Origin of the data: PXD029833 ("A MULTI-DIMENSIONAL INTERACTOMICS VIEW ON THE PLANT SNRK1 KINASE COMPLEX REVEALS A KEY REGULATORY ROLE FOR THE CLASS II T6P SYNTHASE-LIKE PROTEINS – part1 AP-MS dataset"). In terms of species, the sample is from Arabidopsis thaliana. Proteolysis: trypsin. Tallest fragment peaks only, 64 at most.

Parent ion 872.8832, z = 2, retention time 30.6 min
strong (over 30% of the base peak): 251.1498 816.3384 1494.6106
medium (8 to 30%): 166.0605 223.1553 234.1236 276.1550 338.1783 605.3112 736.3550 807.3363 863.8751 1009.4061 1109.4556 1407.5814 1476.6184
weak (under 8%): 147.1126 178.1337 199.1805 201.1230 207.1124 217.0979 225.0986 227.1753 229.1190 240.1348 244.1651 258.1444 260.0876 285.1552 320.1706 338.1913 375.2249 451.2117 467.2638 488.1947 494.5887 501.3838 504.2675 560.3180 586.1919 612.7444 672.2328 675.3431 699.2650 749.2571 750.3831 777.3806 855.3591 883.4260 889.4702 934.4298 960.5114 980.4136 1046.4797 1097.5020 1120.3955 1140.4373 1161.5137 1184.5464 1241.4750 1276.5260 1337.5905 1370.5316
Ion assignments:
147.11: y1 +K
276.16: y2 +E
375.22: y3 +V
504.27: y4 +E
605.31: y5 +T
736.36: y6 +M
883.43: y7 +F
1046.48: y8 +Y
1161.51: y9 +D
1276.53: y10 +D
1407.58: y11 +M
1494.61: y12 +S
816.34: y13^2 +H
251.15: b2 +IH
338.18: b3 +S
699.27: b6 +MDD
1009.41: b8 +YF
1140.44: b9 +M
1241.48: b10 +T
1370.53: b11 +E
258.14: y2-18
1476.62: y12-18
807.34: y13-18^2
320.17: b3-18
451.21: b4-18
223.16: a2
863.88: p-18^2
201.12: internal EV-28
225.10: internal HS
229.12: internal EV
Sequence: IHSMDDYFMTEVEK
ID confidence: 99%
Also possible: n/a
PTMs: none; Molecular formula: C76H113N17O26S2; Error: +2.0 ppm; Intensity explained: 77%; Backbone bonds with an ion: 13 of 13; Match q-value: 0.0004